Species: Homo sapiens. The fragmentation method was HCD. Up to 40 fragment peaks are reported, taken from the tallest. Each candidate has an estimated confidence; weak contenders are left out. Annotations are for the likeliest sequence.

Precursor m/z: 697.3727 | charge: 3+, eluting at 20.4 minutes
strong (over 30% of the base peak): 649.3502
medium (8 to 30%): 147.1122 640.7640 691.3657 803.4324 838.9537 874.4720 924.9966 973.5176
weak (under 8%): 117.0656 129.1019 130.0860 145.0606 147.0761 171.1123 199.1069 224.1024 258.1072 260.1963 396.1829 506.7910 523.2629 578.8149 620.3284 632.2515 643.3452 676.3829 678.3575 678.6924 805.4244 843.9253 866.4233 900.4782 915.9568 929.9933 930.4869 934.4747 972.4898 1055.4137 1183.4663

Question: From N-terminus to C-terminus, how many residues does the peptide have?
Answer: Residues: 20.

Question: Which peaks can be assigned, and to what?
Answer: 147.1122 y1, 260.1963 y2, 676.3829 y6, 805.4244 y7, 934.4747 y8, 803.4324 y14(2+), 838.9537 y15(2+), 874.4720 y16(2+), 924.9966 y17(2+), 973.5176 y18(2+), 649.3502 y18(3+), 678.3575 y19(3+), 145.0606 b2, 578.8149 b12(2+), 643.3452 b13(2+), 866.4233 b17(2+), 915.9568 b18(2+), 972.4898 b19(2+), 129.1019 y1-18, 130.0860 y1-17, 224.1024 b3-18, 396.1829 b5-18, 117.0656 a2, 691.3657 precursor-18(3+), 171.1123 internal PT-28, 199.1069 internal PT, 678.6924 y19(3+) iso1

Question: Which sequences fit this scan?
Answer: GSPTAAGKKTEKEESTEVLK
Assignment confidence: 99%
Other contenders: none